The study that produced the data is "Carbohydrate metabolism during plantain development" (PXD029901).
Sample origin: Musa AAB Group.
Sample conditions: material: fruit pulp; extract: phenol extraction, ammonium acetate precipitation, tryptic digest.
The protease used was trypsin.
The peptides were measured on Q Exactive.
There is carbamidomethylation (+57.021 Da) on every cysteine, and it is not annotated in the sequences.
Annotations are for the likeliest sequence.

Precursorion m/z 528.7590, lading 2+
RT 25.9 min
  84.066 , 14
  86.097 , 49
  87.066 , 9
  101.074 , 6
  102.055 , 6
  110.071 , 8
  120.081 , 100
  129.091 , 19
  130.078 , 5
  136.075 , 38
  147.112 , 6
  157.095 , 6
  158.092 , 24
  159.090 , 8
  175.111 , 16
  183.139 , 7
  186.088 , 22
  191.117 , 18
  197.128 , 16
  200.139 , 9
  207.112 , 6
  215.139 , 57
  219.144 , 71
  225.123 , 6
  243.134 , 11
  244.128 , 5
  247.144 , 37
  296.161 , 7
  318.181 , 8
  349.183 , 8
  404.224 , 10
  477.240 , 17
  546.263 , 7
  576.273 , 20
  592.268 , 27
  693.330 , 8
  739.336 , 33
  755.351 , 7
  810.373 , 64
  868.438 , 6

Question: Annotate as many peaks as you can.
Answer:
y3 +TQR 404.224
y5 +GD 576.273
y6 +Y 739.336
y7 +A 810.373
b2 +VF 247.144
b3 +A 318.181
y1-NH3 158.092
immonium F 120.081
immonium Y 136.075

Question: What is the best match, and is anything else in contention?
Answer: {"VFAYGDTQR": 0.99}

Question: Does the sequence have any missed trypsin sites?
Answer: None.

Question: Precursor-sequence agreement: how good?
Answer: Theoretical m/z = 528.7591, thus error = -0.2 ppm.

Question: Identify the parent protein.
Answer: Catalase (GSMUA_294610.1, A0A804HSM9, Musa acuminata), residues 345 to 353.

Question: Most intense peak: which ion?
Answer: The ion observed at m/z 120.081 is immonium F. It represents the immonium ion of phenylalanine.